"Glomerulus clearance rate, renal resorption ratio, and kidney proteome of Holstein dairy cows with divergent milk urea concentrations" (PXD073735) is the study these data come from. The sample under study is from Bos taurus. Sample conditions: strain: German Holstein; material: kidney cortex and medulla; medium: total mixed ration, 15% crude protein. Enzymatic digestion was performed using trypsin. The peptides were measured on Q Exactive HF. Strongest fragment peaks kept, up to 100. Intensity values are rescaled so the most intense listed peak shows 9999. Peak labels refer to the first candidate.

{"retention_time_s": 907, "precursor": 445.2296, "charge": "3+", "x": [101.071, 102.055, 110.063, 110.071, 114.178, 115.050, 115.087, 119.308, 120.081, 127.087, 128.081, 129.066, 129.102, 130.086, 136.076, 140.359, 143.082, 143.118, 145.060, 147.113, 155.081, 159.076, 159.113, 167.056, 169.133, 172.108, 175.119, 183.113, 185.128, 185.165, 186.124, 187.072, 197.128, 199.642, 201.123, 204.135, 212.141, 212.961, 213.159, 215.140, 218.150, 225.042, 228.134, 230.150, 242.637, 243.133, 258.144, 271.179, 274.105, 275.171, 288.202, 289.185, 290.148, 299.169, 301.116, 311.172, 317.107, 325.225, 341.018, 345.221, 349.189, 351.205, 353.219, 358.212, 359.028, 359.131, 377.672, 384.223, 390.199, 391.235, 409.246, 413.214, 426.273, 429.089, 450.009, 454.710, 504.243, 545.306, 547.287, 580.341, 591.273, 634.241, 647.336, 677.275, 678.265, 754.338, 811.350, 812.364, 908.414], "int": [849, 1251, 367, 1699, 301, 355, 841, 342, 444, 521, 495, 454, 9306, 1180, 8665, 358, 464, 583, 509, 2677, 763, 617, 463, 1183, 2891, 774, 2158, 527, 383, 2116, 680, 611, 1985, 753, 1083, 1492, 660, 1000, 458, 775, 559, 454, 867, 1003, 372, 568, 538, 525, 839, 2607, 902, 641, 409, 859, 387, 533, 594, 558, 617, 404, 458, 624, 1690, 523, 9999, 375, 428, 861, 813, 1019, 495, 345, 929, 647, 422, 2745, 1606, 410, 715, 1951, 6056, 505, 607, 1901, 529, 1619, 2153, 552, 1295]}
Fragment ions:
* 147.113 = y1 +K
* 204.135 = y2 +G
* 275.171 = y3 +A
* 390.199 = y4 +D
* 504.243 = y5 +N
* 591.273 = y6 +S
* 754.338 = y7 +Y
* 377.672 = y7++
* 811.350 = y8 +G
* 908.414 = y9 +P
* 454.710 = y9++
* 230.150 = b2 +TK
* 426.273 = b4 +PV
* 580.341 = b6 +PG
* 129.102 = y1-H2O
* 130.086 = y1-NH3
* 186.124 = y2-H2O
* 258.144 = y3-NH3
* 212.141 = b2-H2O
* 409.246 = b4-NH3
* 301.116 = internal NDA
* 317.107 = internal SND
* 325.225 = internal KPV
* 351.205 = internal PVPG
* 136.076 = imm(Y)
Best match: TKPVPGYSNDAGK
Confidence: almost certain
Chemical formula: C58H92N16O20 | Mass error: -0.3 ppm | Bond coverage: 10 of 12 | Protein: Solute carrier family 13 member 1 (SLC13A1, F1MCU2) | Location: 199-211 | Protein's organism: Bos taurus